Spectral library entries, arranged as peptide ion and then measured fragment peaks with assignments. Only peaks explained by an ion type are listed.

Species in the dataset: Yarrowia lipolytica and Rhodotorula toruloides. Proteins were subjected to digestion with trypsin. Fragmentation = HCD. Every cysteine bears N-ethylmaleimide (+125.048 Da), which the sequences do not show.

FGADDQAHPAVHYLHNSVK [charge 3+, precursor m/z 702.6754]
• 110.071 1760 = H immonium
• 120.080 9620 = F immonium
• 129.102 665 = y1-18
• 130.086 750 = y1-17
• 143.118 819 = int AV-28
• 147.113 1262 = y1
• 171.112 936 = int AV
• 177.102 1641 = a2
• 205.097 5022 = b2
• 209.103 616 = int AH
• 276.134 899 = b3
• 359.120 618 = int DDQ
• 391.161 995 = b4
• 447.256 763 = y4
• 499.263 1470 = y8(2+)
• 584.316 1556 = y5
• 610.970 868 = y16(3+)
• 623.786 934 = b12(2+)
• 632.844 4978 = y11(2+)
• 634.647 2802 = y17(3+)
• 653.653 3204 = y18(3+)
• 692.364 1270 = y12-18(2+)
• 696.673 1523 = precursor-18(3+)
• 697.394 1571 = y6
• 705.308 850 = b13(2+)
• 736.890 2286 = y13(2+)
• 791.915 579 = y14-18(2+)
• 792.408 1537 = y14-17(2+)
• 800.921 1919 = y14(2+)
• 842.340 1549 = b8
• 858.432 3482 = y15(2+)
• 860.458 2358 = y7
• 906.937 579 = y16-18(2+)
• 915.945 5987 = y16(2+)
• 921.918 640 = b17-18(2+)
• 951.464 5317 = y17(2+)
• 970.960 857 = y18-18(2+)
• 971.458 1512 = b18-18(2+)
• 979.975 10000 = y18(2+)
• 997.516 1410 = y8
• 1109.495 898 = b11
• 1167.625 595 = y10
• 1264.675 4527 = y11
Certainty: secure

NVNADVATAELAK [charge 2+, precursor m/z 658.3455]
• 130.087 278 = y1-17
• 147.113 417 = y1
• 186.087 550 = int NA
• 186.124 7737 = a2
• 214.119 3534 = b2
• 218.150 410 = y2
• 301.114 337 = int NAD
• 311.135 279 = b3-17
• 328.163 993 = b3
• 331.235 458 = y3
• 343.202 278 = y7-18(2+)
• 399.198 322 = b4
• 460.277 344 = y4
• 514.232 271 = b5
• 531.312 366 = y5
• 613.293 299 = b6
• 632.364 1221 = y6
• 649.833 325 = precursor-17(2+)
• 703.404 3330 = y7
• 802.474 1907 = y8
• 917.500 3439 = y9
• 988.542 2793 = y10
• 1084.580 274 = y11-18
• 1085.556 987 = y11-17
• 1102.583 10000 = y11
Certainty: secure

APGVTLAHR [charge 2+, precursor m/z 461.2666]
• 110.070 2108 = H immonium
• 129.102 901 = int GV-28
• 141.101 2065 = a2
• 155.081 1364 = int PG
• 157.096 257 = int GV
• 169.096 1429 = b2
• 175.118 1057 = y1
• 226.118 1107 = b3
• 254.149 1205 = int PGV
• 297.191 1777 = a4
• 312.178 447 = y2
• 325.186 840 = b4
• 355.199 285 = int PGVT
• 368.216 1255 = y7-18(2+)
• 377.221 635 = y7(2+)
• 383.215 1383 = y3
• 416.738 411 = y8-18(2+)
• 425.748 10000 = y8(2+)
• 452.260 475 = precursor-18(2+)
• 496.299 1520 = y4
• 597.346 6777 = y5
• 696.411 1080 = y6
• 753.434 6431 = y7
• 850.482 693 = y8
Certainty: secure

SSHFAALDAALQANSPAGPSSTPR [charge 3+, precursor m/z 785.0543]
• 110.071 329 = H immonium
• 141.102 344 = int PA-28
• 169.097 277 = int PA
• 202.082 335 = int NS
• 242.149 953 = int LQ
• 272.171 1117 = y2
• 273.119 360 = int ANS
• 294.118 285 = b3-18
• 312.130 770 = b3
• 313.186 340 = int ALQ
• 322.672 392 = y6(2+)
• 371.190 297 = int AALD
• 373.219 623 = y3
• 401.179 257 = int QANS
• 415.195 328 = b8(2+)
• 435.227 2830 = y9(2+)
• 450.714 1597 = b9(2+)
• 459.199 843 = b4
• 469.738 677 = y10-18(2+)
• 478.744 682 = y10(2+)
• 486.233 1628 = b10(2+)
• 530.236 924 = b5
• 542.776 928 = b11(2+)
• 601.274 1175 = b6
• 606.803 469 = b12(2+)
• 642.323 843 = b13(2+)
• 644.335 1622 = y6
• 683.346 244 = y7-18
• 701.357 3130 = y7
• 714.357 1128 = b7
• 742.860 933 = b15(2+)
• 772.394 1372 = y8
• 779.050 445 = precursor-18(3+)
• 829.384 1932 = b8
• 869.447 10000 = y9
• 900.420 2817 = b9
• 938.469 421 = y10-18
• 953.448 373 = b10-18
• 956.479 3279 = y10
• 971.457 7559 = b10
• 1052.510 542 = y11-18
• 1053.495 1239 = y11-17
• 1066.526 244 = b11-18
• 1070.522 4768 = y11
• 1084.539 2395 = b11
• 1123.554 499 = y12-18
• 1124.531 1138 = y12-17
• 1141.557 3369 = y12
• 1212.599 1022 = b12
• 1251.600 303 = y13-18
• 1252.596 867 = y13-17
• 1269.615 1730 = y13
• 1283.635 676 = b13
• 1397.680 401 = b14
• 1484.714 764 = b15
Certainty: secure